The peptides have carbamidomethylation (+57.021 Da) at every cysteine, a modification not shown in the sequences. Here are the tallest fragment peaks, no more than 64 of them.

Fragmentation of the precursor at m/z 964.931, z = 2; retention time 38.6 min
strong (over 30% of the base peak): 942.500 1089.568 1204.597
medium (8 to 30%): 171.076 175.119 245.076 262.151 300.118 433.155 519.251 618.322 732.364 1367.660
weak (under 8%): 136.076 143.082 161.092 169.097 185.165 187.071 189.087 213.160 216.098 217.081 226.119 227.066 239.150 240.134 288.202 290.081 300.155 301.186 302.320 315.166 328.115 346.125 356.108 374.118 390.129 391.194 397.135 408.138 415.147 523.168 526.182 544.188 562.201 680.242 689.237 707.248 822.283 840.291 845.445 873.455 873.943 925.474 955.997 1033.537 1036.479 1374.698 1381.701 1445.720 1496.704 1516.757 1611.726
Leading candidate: STEDEYDFPINVQESR
Posterior probability: 0.99
Chemical formula: C82H121N21O33; Theoretical neutral mass: 1927.8436 Da; Share of listed intensity explained: 76%; Backbone bonds with an ion: 14 of 15; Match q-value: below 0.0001; Neutral mass: 1927.847 Da; Order not fixed by the main ion series: S1-T2
Interpreted peaks:
Imm-Y: 136.076
a2: 161.092
b2-H2O: 171.076
y1: 175.119
b2: 189.087
ES internal: 217.081
ED-H2O internal: 227.066
ED internal: 245.076
y2: 262.151
b3-H2O: 300.118
TED-H2O internal: 328.115
TED internal: 346.125
EDE-H2O internal: 356.108
EDE internal: 374.118
DEY-H2O internal: 390.129
y3: 391.194
DEY internal: 408.138
b4-H2O: 415.147
b4: 433.155
y4: 519.251
DEYD internal: 523.168
b5-H2O: 544.188
b5: 562.201
y5: 618.322
b6-H2O: 707.248
y6: 732.364
b7-H2O: 822.283
b7: 840.291
y7: 845.445
y8-NH3: 925.474
y8: 942.500
y9: 1089.568
y10: 1204.597
y11: 1367.660
y12: 1496.704
y13: 1611.726

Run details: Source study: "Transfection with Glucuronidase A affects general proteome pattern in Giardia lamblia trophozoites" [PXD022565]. Source species: Giardia duodenalis assemblage B. The sample: strain: WBC6; material: trophozoites; genotype: wild type (untransfected); medium: modified TYI-S-33. Enzyme used for proteolysis: trypsin. Peptides were fragmented with HCD and the spectra were recorded on Q Exactive HF.